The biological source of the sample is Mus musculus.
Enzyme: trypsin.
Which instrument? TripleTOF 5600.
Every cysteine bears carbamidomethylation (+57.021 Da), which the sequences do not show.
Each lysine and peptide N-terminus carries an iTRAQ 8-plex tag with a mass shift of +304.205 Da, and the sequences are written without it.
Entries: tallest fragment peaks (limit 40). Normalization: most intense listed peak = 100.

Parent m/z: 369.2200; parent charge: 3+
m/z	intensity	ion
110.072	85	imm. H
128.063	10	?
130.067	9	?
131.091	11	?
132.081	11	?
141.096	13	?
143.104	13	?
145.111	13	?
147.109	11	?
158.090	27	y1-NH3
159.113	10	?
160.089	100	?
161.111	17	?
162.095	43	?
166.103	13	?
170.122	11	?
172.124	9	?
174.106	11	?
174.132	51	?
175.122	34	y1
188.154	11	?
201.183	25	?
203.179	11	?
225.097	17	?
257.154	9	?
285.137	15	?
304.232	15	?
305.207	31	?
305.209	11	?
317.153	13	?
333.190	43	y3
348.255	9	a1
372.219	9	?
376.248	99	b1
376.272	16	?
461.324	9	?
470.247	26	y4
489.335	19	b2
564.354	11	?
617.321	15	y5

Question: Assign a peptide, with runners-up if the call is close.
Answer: ALFHSAR
Est. probability: 98%
Alternatives: n/a

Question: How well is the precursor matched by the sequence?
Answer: Taking 369.2188 as the calculated m/z, the error equals +3.2 ppm.